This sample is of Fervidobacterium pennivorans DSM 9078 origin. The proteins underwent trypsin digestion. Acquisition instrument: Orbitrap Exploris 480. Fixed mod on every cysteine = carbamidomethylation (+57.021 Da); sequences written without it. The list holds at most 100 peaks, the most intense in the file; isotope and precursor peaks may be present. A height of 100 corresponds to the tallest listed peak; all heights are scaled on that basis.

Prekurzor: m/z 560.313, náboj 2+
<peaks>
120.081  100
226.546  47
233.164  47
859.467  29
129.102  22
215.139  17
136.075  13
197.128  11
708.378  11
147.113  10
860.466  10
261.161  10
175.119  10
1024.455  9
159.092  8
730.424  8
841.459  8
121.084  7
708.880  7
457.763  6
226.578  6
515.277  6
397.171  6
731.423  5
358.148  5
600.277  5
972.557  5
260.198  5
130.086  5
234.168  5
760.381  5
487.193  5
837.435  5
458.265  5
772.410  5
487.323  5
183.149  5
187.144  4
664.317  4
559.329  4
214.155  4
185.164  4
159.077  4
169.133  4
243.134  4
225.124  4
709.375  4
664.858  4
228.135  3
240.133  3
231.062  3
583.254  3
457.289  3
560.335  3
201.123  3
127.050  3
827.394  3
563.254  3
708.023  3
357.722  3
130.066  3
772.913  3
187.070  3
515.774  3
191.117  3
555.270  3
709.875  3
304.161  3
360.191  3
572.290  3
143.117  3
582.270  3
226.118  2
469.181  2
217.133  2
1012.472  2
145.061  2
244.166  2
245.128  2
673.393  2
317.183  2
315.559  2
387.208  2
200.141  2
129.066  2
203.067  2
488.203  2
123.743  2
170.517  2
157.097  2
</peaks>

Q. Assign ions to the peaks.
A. 120.081 imm F; 121.084 imm F isotope; 129.102 y1-H2O; 130.086 y1-NH3; 147.113 y1; 159.077 int. EG-CO; 159.092 imm W; 187.070 int. EG; 200.141 int. NI-CO; 215.139 int. LE-CO; 225.124 int. LE-H2O; 228.135 int. NI; 233.164 a2; 234.168 a2 isotope; 243.134 int. LE; 244.166 y4 2+; 260.198 y2; 261.161 b2; 358.148 int. GWN; 487.193 int. EGWN; 487.323 y4; 673.393 y5; 730.424 y6; 731.423 y6 isotope; 841.459 y7-H2O; 859.467 y7; 860.466 y7 isotope; 972.557 y8

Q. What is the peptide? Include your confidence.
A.
1) FLEGWNILK - high

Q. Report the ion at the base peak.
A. The peak at m/z 120.081 is imm F: the immonium ion of phenylalanine.